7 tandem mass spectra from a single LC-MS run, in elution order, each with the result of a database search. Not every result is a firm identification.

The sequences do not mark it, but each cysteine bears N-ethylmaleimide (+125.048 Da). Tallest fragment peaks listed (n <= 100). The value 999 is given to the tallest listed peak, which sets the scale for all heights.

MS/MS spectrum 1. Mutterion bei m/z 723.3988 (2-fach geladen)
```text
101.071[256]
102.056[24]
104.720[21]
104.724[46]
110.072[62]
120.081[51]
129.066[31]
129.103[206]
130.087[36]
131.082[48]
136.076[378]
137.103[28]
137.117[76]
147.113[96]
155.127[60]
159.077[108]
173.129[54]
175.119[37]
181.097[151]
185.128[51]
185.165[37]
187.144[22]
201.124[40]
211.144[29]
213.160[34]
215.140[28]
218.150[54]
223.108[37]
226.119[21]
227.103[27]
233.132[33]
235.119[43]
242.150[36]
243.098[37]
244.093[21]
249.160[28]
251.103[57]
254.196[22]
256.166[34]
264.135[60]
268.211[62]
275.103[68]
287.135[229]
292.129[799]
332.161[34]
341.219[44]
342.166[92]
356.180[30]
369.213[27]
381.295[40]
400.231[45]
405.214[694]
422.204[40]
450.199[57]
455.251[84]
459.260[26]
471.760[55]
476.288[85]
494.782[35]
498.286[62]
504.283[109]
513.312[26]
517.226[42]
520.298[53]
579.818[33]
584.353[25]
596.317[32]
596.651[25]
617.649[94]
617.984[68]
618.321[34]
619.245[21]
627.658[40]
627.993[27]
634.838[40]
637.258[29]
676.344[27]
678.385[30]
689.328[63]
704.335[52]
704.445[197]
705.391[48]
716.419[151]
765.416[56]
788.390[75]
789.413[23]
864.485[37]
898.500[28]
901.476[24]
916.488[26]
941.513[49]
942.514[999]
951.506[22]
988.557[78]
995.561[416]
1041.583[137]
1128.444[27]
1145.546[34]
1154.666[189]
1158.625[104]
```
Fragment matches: y1 +K(+8) 155.127 | y2 +V 254.196 | y4 +HE 520.298 | y6 +PV 716.419 | y8 +PE 942.514 | y8²⁺ 471.760 | y9 +V 1041.583 | y10 +L 1154.666 | b2 +YQ 292.129 | b3 +L 405.214 | b4 +V 504.283 | y1-H2O 137.117 | b2-NH3 275.103 | a2 264.135 | a4 476.288 | int LV-CO 185.165 | int LV 213.160 | int PE 227.103 | int QL 242.150 | int QLV 341.219 | int PEPVHE 689.328 | imm(Q) 101.071 | imm(E) 102.056 | imm(H) 110.072 | imm(Y) 136.076
Likeliest peptide: YQLVPEPVHEVK(+8)
Probability correct: 99%
Modifications: a heavy SILAC label on K12; Monoisotopic mass: 1444.7806 Da; Share of listed intensity explained: 52%; Protein: Phosphatidylinositol glycan anchor biosynthesis class T (PIG-T, Q9W3G0); Residues: 289-300

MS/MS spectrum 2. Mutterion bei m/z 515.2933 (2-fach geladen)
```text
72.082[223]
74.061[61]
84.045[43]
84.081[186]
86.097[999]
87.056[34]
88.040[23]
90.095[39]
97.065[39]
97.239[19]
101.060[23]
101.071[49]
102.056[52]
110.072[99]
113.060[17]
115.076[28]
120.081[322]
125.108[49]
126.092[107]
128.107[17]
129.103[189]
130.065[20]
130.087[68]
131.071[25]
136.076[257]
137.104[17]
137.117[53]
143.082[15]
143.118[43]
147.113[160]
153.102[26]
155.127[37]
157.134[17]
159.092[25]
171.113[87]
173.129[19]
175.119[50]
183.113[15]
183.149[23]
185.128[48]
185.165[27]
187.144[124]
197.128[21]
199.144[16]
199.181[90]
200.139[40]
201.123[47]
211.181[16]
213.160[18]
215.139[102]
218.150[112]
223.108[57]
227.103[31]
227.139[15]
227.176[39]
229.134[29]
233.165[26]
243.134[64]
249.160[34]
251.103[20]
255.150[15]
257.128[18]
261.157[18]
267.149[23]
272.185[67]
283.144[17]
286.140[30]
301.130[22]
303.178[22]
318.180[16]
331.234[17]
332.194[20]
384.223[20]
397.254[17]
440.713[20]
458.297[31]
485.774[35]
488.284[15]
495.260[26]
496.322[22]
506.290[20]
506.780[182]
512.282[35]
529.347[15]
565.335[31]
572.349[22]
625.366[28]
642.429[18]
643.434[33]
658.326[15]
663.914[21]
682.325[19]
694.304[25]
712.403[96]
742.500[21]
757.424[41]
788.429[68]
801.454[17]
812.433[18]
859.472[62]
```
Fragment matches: y1 +K 147.113 | y2 +A 218.150 | y3 +I 331.234 | y5 +SF 565.335 | y6 +F 712.403 | y7 +F 859.472 | b1 +(ac)-K 171.113 | b2 +F 318.180 | b6 812.433 | y1-H2O 129.103 | y1-NH3 130.087 | y2-H2O 200.139 | y2-NH3 201.123 | b5-NH3 682.325 | a1 143.118 | p-H2O²⁺ 506.290 | p-NH3²⁺ 506.780 | int FSFI 495.260 | imm(K-NH3) 84.081 | imm(L/I) 86.097 | imm(F) 120.081
Likeliest peptide: (ac)-KFFSFIAK
Probability correct: 90%
Modifications: acetylation on the N-terminus; Monoisotopic mass: 1028.5695 Da; Share of listed intensity explained: 47%; Protein: PTB domain-containing adapter protein ced-6 (ced-6, Q7JUY7); Residues: 174-181

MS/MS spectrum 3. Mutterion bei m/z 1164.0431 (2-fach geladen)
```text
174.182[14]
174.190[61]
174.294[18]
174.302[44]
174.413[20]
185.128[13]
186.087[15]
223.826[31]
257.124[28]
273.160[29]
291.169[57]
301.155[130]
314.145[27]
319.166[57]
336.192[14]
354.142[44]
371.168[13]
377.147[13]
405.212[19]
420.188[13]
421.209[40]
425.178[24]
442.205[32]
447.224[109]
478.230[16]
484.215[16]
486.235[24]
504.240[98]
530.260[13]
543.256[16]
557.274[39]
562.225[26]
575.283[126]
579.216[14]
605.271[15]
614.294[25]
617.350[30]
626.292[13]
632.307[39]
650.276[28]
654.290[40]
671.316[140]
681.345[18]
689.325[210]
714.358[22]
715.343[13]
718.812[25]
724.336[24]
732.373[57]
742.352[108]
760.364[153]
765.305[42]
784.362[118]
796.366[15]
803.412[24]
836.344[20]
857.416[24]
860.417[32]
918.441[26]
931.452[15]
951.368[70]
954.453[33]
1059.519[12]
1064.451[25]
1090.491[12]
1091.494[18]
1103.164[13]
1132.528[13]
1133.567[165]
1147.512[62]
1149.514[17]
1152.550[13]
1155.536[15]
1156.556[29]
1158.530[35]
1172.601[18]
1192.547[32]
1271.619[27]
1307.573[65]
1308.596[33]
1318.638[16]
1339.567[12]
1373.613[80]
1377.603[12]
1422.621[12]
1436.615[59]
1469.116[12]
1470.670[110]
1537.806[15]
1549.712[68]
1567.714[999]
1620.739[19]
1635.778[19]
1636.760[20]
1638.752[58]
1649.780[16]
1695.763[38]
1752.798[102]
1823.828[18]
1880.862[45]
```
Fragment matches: y5 617.350 | y6 +D 732.373 | y7 +A 803.412 | y8 +D 918.441 | y10 +GD 1090.491 | y11 +G 1147.512 | y13 +PE 1373.613 | y14 +P 1470.670 | y15 +P 1567.714 | y15²⁺ 784.362 | y16 +A 1638.752 | y17 +G 1695.763 | y18 +G 1752.798 | y20 +GA 1880.862 | b2 +(ac)-LY 319.166 | b3 +Q 447.224 | b4 +G 504.240 | b5 +A 575.283 | b6 +G 632.307 | b7 +G 689.325 | b8 +A 760.364 | b9 +P 857.416 | b19 1823.828 | y6-H2O 714.358 | y6-NH3 715.343 | y15-H2O 1549.712 | y16-H2O 1620.739 | b2-H2O 301.155 | b4-H2O 486.235 | b5-H2O 557.274 | b6-H2O 614.294 | b7-H2O 671.316 | b8-H2O 742.352 | a2 291.169 | p-NH3²⁺ 1155.536 | int QG 186.087 | int QGA 257.124 | int QGAG 314.145 | int YQGA 420.188 | int PPPE 421.209 | int PPPEG 478.230
Likeliest peptide: (ac)-LYQGAGGAPPPEGGDDADLKDEL
Probability correct: 75%

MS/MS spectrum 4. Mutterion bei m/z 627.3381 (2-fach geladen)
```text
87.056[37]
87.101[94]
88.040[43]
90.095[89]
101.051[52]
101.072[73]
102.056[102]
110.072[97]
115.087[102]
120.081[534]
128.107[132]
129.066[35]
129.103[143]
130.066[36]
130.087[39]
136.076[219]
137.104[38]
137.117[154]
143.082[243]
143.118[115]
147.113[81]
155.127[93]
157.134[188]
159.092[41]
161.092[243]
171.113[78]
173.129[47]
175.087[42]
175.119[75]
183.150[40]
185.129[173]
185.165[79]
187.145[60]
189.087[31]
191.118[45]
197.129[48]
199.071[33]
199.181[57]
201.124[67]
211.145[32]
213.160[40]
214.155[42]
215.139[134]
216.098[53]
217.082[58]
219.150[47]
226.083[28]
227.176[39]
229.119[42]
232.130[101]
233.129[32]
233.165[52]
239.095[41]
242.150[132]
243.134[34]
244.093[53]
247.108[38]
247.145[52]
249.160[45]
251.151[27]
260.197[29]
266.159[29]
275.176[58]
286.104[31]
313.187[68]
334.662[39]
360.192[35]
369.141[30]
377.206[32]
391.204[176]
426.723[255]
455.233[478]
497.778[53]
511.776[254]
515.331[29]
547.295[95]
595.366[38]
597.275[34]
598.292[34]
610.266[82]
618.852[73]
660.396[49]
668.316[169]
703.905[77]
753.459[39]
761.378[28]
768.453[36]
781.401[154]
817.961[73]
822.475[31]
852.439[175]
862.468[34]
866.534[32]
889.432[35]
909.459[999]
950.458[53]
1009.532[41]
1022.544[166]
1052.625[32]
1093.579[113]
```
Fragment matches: y2 +AA 161.092 | y3 +A 232.130 | b5 597.275 | b6 +A 668.316 | b6²⁺ 334.662 | b7 +I 781.401 | b7²⁺ 391.204 | b8 +A 852.439 | b8²⁺ 426.723 | b9 +G 909.459 | b9²⁺ 455.233 | b10 +I 1022.544 | b10²⁺ 511.776 | b11 +A 1093.579 | b11²⁺ 547.295 | y2-H2O 143.082 | int AG 129.066 | int GI-CO 143.118 | int AI-CO 157.134 | int GI 171.113 | int AI 185.129 | int IAG 242.150 | int QAI 313.187 | imm(Q) 101.072 | imm(H) 110.072 | imm(F) 120.081
Likeliest peptide: (ac)-HFAAQAIAGIAAA
Probability correct: 35%

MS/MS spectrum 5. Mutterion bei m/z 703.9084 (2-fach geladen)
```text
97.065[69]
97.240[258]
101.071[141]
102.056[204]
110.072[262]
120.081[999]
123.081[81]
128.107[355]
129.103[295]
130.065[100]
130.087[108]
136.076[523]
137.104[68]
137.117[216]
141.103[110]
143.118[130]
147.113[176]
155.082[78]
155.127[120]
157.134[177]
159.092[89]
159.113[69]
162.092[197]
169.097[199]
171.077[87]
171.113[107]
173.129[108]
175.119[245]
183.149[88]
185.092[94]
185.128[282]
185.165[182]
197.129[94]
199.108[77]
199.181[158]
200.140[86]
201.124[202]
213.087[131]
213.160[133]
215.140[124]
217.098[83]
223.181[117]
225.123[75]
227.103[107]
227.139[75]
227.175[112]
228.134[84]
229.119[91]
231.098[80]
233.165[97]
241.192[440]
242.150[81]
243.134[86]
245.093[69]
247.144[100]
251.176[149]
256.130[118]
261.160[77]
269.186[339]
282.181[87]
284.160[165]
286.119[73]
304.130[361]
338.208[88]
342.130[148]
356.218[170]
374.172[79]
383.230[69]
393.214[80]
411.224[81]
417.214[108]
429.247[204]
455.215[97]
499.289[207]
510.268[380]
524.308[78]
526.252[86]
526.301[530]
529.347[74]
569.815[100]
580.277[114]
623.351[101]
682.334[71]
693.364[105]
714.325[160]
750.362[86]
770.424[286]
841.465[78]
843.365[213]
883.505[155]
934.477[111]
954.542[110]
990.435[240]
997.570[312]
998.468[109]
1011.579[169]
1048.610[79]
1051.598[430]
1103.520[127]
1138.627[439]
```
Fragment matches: y1 +K 147.113 | y4 +PEH 510.268 | y5 +L 623.351 | y6 +F 770.424 | y7 +I 883.505 | y8 +A 954.542 | y9 +P 1051.598 | y9²⁺ 526.301 | y10 +S 1138.627 | y10²⁺ 569.815 | b2 +(ac)-LL 269.186 | b3 +S 356.218 | b5 +PA 524.308 | y1-H2O 129.103 | y1-NH3 130.087 | b2-H2O 251.176 | b3-H2O 338.208 | a1 128.107 | a2 241.192 | int SPA 256.130 | int PAI 282.181 | int PAIF 429.247 | imm(E) 102.056 | imm(H) 110.072 | imm(F) 120.081
Likeliest peptide: (ac)-LLSPAIFLPEHK
Probability correct: 80%

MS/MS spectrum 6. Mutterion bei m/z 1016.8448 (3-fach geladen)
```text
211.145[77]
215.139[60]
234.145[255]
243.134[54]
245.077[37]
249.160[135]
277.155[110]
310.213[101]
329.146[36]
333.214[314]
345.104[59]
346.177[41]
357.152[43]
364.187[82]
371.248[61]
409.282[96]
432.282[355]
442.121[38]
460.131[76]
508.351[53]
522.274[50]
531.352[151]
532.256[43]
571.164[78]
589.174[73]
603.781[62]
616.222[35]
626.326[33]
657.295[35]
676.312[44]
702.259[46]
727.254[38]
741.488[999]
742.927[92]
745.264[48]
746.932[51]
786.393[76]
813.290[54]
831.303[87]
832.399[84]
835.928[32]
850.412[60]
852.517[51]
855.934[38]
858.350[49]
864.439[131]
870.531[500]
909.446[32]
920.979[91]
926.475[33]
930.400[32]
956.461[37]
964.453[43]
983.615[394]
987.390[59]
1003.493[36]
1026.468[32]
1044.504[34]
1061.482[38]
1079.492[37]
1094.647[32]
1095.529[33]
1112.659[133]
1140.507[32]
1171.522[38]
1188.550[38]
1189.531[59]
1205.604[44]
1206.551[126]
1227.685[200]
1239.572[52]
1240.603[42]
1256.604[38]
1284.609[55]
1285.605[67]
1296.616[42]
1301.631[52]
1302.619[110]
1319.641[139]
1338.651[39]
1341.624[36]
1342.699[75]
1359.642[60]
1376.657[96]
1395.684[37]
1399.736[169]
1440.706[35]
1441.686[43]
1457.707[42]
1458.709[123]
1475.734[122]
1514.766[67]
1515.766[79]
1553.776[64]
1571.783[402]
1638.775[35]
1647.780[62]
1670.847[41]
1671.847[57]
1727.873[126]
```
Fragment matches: y2 +SK 234.145 | y3 +V 333.214 | y4 +V 432.282 | y5 +V 531.352 | y7 +PI 741.488 | y7²⁺ 371.248 | y8 +E 870.531 | y9 +L 983.615 | y10 +E 1112.659 | y11 +D 1227.685 | y13 +GD 1399.736 | y14 +D 1514.766 | y15 +G 1571.783 | y15²⁺ 786.393 | y16 +V 1670.847 | y16²⁺ 835.928 | y17 +G 1727.873 | y17²⁺ 864.439 | y18²⁺ +L 920.979 | b2 +LY 277.155 | b3 +S 364.187 | b8 850.412 | b9 +N 964.453 | b11 +NQ 1206.551 | b12 +L 1319.641 | b13 +G 1376.657 | b14 +V 1475.734 | b16 +GD 1647.780 | y8-H2O 852.517 | y10-H2O 1094.647 | y15-H2O 1553.776 | y17-NH3²⁺ 855.934 | y25-NH3²⁺ 1240.603 | b3-H2O 346.177 | b4-H2O 532.256 | b6-H2O 676.312 | b8-H2O 832.399 | b11-H2O 1188.550 | b11-NH3 1189.531 | b12-H2O 1301.631 | b12-NH3 1302.619 | b13-NH3 1359.642 | b14-H2O 1457.707 | b14-NH3 1458.709 | a2 249.160 | int PI 211.145 | int EL-CO 215.139 | int EL 243.134 | int DE 245.077 | int PIV 310.213 | int GVGD 329.146 | int GDGD 345.104 | int NNQ 357.152 | int PIVV 409.282 | int PIVVV 508.351 | y14 13C 1515.766 | y16 13C 1671.847
Likeliest peptide: LYSWGSGVNNQLGVGDGDDELEPIVVVSK as its M+2 isotope
Probability correct: 99%
Modifications: none; Monoisotopic mass: 3045.4931 Da; Share of listed intensity explained: 78%; Protein: Regulator of chromosome condensation (Rcc1, P25171); Residues: 366-394

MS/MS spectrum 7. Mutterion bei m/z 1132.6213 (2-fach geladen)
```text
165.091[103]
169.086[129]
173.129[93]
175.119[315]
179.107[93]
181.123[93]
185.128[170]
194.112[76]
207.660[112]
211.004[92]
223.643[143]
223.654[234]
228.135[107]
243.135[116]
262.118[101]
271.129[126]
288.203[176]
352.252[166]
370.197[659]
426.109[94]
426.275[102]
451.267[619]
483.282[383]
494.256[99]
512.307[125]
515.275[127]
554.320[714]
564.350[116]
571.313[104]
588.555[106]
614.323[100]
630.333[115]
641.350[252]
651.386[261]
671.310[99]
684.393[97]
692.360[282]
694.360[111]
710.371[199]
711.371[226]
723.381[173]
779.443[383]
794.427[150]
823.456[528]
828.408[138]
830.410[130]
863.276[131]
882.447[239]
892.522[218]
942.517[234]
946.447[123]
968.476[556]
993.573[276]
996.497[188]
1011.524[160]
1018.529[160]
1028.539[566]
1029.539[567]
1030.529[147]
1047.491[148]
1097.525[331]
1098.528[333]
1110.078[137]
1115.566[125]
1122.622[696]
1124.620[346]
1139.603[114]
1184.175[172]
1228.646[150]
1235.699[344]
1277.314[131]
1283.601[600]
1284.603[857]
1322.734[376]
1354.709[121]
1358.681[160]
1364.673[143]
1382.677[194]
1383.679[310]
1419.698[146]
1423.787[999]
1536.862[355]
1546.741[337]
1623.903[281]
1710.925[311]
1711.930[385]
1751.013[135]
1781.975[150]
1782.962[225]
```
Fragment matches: y1 +R 175.119 | y2 +L 288.203 | y3 +Y 451.267 | y4 +L 564.350 | y5 +S 651.386 | y6 +Q 779.443 | y7 +L 892.522 | y8 +T 993.573 | y9 +E 1122.622 | y10 +L 1235.699 | y11 +S 1322.734 | y12 +T 1423.787 | y13 +I 1536.862 | y14 +S 1623.903 | y15 +S 1710.925 | y16 +A 1781.975 | b2 +(ac)-LD 271.129 | b3 +V 370.197 | b4 +L 483.282 | b5 +A 554.320 | b6 +S 641.350 | b9 +SIT 942.517 | b10 +S 1029.539 | b7-H2O 710.371 | b8-H2O 823.456 | b10-H2O 1011.524 | b11-H2O 1124.620 | b13-H2O 1354.709 | a2 243.135 | int LA 185.128 | y15 13C 1711.930
Likeliest peptide: (ac)-LDVLASSITSLETLQSLYLR
Probability correct: 80%

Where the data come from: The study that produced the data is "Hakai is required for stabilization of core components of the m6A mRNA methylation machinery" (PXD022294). The sample originates from Drosophila melanogaster. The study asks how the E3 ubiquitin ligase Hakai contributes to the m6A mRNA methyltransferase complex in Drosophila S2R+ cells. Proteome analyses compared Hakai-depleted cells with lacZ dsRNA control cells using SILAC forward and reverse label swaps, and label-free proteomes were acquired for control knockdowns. Experimental condition: strain: S2R+; material: cells; silac mix: Hakai knockdown (heavy) vs lacZ control knockdown (light), forward. The proteins were cleaved with trypsin. Instrument and fragmentation method: Q Exactive Plus, HCD.